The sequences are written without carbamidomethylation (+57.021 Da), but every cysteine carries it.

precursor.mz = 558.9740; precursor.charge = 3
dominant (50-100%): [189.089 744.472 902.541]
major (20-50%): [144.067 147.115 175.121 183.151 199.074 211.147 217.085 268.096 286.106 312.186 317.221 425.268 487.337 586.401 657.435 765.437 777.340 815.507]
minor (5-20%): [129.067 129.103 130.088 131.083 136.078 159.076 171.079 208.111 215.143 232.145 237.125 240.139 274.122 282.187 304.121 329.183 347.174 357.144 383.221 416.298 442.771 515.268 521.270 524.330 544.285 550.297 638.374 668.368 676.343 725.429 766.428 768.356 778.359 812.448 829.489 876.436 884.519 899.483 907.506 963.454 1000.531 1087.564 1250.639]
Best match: IPLTYSTSSSNVIHR
Confidence: confident
Also possible: none found
Modifications: none | Error: +15.8 ppm | Matched intensity: 20% | Observed mass: 1673.900 Da | Specificity: one end was not made by the enzyme
Marked peaks: y1 (175.121), y2 (312.186), y3 (425.268), y5 (638.374), y7 (812.448), y8 (899.483), y9 (1000.531), y10 (1087.564), y10²⁺ (544.285), y12²⁺ (676.343), b2 (211.147), b12 (1250.639), a2 (183.151), Imm-Y (136.078)

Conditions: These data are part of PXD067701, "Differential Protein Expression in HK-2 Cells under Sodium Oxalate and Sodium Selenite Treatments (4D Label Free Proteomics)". Source organism: Homo sapiens. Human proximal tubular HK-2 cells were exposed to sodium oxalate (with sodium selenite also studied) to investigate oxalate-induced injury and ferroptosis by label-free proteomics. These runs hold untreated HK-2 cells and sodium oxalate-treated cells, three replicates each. Conditions of this sample: strain: HK-2; material: cells; treatment: sodium oxalate. Protease for the digest: trypsin. MS2 spectra: HCD, acquired on Q Exactive.